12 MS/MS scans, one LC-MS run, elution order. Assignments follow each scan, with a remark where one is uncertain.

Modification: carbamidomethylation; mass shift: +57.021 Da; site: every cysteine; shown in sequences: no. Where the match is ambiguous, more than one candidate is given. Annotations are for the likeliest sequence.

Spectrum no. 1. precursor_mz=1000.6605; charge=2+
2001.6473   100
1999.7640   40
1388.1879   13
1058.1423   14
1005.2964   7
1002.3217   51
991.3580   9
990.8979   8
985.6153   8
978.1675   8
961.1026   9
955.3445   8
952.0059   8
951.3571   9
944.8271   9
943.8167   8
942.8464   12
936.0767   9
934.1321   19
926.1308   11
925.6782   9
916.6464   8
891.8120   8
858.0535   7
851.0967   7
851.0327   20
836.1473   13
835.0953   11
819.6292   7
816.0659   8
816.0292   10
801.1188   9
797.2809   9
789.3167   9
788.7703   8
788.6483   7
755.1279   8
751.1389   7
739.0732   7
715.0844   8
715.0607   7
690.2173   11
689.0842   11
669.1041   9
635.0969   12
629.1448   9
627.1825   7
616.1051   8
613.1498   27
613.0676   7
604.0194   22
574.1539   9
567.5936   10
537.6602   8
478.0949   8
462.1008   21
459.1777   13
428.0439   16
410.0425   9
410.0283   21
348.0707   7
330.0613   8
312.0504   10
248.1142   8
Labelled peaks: no ion series assigned
Proposed sequence: no peptide assigned
Precursor neutral mass: 1999.306 Da

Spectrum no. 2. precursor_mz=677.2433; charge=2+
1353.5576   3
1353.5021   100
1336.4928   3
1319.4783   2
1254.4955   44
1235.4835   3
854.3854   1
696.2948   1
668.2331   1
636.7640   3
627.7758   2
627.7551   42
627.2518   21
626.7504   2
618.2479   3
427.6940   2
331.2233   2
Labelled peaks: no ion series assigned
Proposed sequence: unassigned
Precursor neutral mass: 1352.472 Da

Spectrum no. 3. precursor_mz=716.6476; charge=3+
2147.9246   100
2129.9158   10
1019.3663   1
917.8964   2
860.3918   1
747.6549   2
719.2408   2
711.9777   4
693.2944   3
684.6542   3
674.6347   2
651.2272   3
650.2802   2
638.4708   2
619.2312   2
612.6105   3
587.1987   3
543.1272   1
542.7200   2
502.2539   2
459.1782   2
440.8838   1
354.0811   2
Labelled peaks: no ion series assigned
Proposed sequence: not identified
Precursor neutral mass: 2146.921 Da

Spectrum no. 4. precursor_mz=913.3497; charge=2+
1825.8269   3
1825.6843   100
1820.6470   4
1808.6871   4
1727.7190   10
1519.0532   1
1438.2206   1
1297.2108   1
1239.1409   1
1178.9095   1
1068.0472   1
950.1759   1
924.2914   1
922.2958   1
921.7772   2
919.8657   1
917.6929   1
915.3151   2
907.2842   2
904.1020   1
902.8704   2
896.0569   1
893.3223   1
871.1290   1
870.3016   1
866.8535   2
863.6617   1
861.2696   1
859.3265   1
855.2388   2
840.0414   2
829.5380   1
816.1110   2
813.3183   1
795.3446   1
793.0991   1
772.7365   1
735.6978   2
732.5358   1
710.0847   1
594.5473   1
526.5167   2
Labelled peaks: 922.2958 -> y6+, 1825.6843 -> parent+
Proposed sequence: M[+15.9949]ATGELGDLGGY[+79.9663]Y[+79.9663]FR
Probability: 0.50
Precursor neutral mass: 1824.685 Da

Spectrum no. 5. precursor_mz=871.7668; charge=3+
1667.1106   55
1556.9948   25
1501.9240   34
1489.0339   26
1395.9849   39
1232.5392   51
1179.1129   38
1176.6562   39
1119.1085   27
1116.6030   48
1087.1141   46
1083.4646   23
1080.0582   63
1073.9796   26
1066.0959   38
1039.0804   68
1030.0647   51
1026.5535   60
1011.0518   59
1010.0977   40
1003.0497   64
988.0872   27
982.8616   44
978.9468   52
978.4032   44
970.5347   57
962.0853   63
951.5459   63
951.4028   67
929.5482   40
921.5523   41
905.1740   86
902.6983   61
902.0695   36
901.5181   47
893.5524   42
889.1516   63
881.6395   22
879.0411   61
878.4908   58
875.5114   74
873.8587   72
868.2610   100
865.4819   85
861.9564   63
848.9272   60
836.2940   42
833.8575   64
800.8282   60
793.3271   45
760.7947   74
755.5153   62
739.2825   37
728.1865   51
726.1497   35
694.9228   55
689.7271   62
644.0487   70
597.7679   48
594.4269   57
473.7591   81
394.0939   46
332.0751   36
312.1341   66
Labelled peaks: no ion series assigned
Proposed sequence: no peptide assigned
Precursor neutral mass: 2612.279 Da

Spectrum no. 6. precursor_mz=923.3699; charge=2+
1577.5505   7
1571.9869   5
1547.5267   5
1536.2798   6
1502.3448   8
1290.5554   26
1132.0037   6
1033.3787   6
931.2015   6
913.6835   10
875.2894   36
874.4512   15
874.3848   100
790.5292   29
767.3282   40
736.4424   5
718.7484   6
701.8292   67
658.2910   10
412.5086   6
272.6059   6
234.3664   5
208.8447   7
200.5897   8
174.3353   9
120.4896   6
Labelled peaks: no ion series assigned
Proposed sequence: not identified
Precursor neutral mass: 1844.725 Da

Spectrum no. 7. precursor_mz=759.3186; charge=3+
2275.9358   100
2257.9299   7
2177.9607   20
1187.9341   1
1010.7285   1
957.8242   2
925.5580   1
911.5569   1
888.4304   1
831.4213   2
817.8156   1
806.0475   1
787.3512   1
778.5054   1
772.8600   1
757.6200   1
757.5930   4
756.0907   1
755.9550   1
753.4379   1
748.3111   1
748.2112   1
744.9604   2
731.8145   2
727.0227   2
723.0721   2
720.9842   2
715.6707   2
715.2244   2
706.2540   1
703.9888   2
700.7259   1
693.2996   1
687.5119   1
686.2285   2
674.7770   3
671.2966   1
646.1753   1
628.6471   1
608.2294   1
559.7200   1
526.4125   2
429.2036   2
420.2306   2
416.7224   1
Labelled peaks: no ion series assigned
Proposed sequence: unassigned
Precursor neutral mass: 2274.934 Da

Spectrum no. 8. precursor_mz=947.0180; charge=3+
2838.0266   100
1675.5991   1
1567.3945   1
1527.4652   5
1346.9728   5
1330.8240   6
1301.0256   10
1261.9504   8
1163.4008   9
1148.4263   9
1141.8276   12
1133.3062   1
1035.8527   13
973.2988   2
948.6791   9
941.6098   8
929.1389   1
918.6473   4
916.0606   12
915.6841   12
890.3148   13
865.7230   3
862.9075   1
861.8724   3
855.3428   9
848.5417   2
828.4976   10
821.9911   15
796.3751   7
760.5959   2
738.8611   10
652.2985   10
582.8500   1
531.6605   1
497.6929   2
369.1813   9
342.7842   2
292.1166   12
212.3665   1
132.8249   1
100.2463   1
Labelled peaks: no ion series assigned
Proposed sequence: no confident match
Precursor neutral mass: 2838.032 Da

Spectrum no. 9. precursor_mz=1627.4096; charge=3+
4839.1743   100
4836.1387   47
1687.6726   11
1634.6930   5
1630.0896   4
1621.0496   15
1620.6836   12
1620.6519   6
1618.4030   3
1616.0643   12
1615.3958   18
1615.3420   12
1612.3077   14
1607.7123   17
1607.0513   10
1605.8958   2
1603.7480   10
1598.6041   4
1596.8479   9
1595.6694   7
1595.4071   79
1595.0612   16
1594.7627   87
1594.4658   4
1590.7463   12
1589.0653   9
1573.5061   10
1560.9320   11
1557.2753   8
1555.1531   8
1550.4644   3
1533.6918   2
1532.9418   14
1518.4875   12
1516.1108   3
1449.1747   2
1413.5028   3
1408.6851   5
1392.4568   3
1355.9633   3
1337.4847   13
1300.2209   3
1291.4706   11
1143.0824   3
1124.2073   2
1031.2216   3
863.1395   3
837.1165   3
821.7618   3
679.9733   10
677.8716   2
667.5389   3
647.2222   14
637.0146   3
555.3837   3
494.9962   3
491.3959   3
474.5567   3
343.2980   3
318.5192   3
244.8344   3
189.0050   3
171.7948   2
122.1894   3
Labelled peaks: no ion series assigned
Proposed sequence: no reliable match
Precursor neutral mass: 4879.207 Da

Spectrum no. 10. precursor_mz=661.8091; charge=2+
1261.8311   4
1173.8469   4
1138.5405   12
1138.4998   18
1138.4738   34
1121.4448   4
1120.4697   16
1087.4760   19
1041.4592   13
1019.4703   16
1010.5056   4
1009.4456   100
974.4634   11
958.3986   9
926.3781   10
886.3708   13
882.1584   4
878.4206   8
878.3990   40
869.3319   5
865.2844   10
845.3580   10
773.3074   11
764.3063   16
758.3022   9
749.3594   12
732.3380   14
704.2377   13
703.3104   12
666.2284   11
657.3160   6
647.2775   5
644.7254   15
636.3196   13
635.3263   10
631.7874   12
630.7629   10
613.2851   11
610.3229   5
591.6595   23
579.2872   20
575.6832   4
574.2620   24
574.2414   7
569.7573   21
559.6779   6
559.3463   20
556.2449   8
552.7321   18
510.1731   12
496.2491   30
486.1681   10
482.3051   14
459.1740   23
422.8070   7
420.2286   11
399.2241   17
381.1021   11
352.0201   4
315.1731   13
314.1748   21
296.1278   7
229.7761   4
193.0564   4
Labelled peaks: no ion series assigned
Proposed sequence: not identified
Precursor neutral mass: 1321.604 Da

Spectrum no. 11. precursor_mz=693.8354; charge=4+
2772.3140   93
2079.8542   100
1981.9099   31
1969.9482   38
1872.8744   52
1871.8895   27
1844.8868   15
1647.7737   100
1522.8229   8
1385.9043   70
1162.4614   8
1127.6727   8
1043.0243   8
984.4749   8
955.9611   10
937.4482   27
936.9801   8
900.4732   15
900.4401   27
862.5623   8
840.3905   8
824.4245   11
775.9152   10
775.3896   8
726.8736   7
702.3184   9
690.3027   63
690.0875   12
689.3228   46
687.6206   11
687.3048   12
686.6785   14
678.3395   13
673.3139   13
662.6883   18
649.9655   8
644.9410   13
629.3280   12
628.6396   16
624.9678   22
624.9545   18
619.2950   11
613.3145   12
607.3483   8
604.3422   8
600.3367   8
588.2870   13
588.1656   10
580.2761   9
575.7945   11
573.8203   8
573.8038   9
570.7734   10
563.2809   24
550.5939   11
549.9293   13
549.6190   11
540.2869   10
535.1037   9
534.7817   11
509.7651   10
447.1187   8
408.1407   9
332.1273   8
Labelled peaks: no ion series assigned
Proposed sequence: unassigned
Precursor neutral mass: 2771.312 Da

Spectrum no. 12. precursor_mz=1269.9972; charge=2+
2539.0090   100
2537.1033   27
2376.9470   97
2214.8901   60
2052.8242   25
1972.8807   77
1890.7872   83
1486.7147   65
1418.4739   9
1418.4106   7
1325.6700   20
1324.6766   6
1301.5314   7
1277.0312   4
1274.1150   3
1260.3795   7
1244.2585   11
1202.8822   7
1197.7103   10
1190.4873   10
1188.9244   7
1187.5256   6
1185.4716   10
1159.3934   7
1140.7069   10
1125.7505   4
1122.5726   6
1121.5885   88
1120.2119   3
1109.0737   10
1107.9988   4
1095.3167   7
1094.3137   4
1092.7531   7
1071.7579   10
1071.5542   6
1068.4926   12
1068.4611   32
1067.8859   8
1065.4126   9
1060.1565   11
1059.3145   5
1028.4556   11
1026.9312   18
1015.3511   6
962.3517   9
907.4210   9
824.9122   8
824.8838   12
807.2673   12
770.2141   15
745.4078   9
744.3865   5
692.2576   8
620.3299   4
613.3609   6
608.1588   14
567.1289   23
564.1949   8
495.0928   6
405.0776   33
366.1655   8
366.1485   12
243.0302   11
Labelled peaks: no ion series assigned
Proposed sequence: no peptide assigned
Precursor neutral mass: 2537.980 Da

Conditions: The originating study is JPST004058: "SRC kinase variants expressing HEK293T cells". Sample organism: Homo sapiens. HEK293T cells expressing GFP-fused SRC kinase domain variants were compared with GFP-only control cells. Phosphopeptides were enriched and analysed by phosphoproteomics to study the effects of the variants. Sample details: strain: HEK293T; material: cell lysate; extract: TiO2 phosphopeptide enrichment. enzyme=trypsin.